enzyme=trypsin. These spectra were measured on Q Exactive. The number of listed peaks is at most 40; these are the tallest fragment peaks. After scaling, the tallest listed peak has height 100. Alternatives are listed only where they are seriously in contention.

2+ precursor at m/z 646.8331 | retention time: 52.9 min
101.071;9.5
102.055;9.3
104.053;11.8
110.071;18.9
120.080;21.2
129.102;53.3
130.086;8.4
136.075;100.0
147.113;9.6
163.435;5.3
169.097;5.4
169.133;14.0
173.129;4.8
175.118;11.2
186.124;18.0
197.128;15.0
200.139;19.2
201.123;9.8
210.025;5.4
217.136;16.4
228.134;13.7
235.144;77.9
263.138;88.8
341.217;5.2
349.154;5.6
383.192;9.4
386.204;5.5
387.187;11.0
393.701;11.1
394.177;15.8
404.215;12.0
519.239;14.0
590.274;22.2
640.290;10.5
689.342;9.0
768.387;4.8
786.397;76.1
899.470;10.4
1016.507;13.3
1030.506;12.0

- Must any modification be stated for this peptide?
  None to report.

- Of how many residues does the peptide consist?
  Residue count: 11.

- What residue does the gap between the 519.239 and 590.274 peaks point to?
  That is a gap of 71.035, so it matches alanine (A) (residue mass 71.037).

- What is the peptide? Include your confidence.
  YVMLPVADQEK (confident, 99%)

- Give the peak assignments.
  101.07: imm Q, 102.06: imm E, 104.05: imm M, 129.10: y1-H2O, 130.09: y1-NH3, 136.08: imm Y, 147.11: y1, 169.13: internal PV-CO, 197.13: internal PV, 235.14: a2, 263.14: b2, 383.19: internal PVAD, 386.20: y3-H2O, 387.19: y3-NH3, 393.70: y7^2, 394.18: b3, 404.22: y3, 519.24: y4, 590.27: y5, 640.29: internal PVADQE, 689.34: y6, 768.39: y7-H2O, 786.40: y7, 899.47: y8, 1030.51: y9

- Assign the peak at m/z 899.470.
  It is y8 at m/z 899.470: the last 8 residues (LPVADQEK), charge 1+.